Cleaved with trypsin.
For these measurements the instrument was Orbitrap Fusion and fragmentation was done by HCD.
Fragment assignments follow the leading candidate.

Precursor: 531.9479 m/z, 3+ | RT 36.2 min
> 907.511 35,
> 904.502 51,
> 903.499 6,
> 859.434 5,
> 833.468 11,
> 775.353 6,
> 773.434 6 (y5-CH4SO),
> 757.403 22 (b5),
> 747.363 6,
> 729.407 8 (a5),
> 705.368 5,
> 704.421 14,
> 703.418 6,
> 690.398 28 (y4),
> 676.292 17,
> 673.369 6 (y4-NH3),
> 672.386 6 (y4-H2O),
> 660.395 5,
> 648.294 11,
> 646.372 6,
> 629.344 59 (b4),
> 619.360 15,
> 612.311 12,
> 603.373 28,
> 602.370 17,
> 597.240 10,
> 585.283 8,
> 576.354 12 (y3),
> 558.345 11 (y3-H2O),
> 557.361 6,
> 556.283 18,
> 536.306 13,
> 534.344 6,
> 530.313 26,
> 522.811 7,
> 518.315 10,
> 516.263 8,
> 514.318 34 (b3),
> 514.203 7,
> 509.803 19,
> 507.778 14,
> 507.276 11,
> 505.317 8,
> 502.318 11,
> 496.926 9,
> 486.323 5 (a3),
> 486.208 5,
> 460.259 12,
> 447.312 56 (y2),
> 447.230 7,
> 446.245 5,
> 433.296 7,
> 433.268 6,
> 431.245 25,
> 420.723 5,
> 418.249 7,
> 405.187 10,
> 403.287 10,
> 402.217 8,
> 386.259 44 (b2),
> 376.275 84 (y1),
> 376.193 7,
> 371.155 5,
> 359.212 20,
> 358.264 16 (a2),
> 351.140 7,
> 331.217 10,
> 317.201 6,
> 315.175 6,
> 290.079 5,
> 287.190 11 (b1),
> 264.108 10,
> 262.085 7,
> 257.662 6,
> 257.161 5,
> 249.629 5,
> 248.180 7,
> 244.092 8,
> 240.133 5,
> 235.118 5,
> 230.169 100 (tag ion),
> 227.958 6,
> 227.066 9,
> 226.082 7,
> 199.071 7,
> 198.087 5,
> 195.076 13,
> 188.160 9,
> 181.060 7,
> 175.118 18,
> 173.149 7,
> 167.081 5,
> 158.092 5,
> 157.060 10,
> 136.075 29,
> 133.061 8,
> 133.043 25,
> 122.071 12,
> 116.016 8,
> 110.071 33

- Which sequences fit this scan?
  (+229.16)-GVQDQM(+15.99)NEAK(+229.16) (prob. 0.99)

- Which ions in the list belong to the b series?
  b1, b2, b3, b4 and b5.

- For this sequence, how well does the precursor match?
  m/z calculated: 531.9484. Resulting error: -1.0 ppm.

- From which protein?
  Short stop, isoform H (shot, A1Z9J3), residues 5225 to 5234.